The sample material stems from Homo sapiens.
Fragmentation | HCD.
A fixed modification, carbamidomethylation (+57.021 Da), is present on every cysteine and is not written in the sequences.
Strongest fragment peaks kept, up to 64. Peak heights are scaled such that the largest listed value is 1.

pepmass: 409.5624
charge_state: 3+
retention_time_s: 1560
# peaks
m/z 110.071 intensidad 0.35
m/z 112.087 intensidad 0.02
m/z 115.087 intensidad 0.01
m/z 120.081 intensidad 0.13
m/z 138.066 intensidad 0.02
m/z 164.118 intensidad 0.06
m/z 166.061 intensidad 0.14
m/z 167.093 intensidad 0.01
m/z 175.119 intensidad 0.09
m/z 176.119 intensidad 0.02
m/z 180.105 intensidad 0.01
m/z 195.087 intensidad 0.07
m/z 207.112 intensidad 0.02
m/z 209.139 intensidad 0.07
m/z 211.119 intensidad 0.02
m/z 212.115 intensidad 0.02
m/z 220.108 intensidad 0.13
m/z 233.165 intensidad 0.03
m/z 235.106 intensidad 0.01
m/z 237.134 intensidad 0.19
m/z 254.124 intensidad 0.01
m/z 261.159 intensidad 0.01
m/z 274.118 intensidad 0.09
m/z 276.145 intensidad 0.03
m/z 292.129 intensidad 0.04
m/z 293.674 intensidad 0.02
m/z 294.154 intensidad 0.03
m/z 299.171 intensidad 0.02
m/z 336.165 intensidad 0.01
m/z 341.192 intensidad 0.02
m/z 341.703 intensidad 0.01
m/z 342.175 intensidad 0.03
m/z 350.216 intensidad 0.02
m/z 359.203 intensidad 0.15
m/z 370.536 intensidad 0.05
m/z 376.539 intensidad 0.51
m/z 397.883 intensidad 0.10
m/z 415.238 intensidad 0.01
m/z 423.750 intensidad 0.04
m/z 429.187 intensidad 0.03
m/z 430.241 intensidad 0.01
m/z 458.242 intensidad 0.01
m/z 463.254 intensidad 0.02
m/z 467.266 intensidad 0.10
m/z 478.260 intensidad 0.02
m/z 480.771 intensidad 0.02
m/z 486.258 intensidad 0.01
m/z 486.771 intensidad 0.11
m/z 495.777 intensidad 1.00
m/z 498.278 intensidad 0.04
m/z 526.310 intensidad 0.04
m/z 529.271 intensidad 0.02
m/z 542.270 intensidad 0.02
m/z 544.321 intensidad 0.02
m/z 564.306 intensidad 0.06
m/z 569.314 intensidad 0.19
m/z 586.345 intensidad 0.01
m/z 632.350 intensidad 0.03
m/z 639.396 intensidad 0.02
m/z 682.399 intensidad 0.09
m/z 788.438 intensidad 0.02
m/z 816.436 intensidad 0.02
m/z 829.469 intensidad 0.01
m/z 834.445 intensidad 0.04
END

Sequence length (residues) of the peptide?
The peptide is 11 residues long.

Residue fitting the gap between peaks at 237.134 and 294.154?
Between the peaks lies a gap of 57.020, matching glycine (G), for which the residue mass is 57.021.

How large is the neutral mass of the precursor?
1225.665 Da, which is the difference m/z − 1.00728 multiplied by 3.

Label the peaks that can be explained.
495.777 y9(2+), 376.539 y10(3+), 110.071 imm(H), 237.134 b2, 569.314 y5-17, 359.203 y3, 120.081 imm(F), 486.771 y9-18(2+), 467.266 y8(2+), 274.118 int GSF-18, 175.119 y1, 682.399 y6-17, 209.139 a2, 195.087 int HG, 564.306 y10(2+), 498.278 y4-17, 423.750 y7(2+), 292.129 int GSF, 342.175 y3-17, 276.145 b3-18, 429.187 int HGSF, 294.154 b3, 233.165 int FL-28, 341.192 y3-18, 207.112 int SF-28, 350.216 y6(2+), 112.087 imm(R-17), 293.674 y5(2+), 415.238 y7-17(2+), 341.703 y6-17(2+), 829.469 y7-17, 261.159 int FL, 235.106 int SF, 586.345 y5, 167.093 int HG-28, 180.105 y3(2+)

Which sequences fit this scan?
* VHGSFLARPSR, probability 99%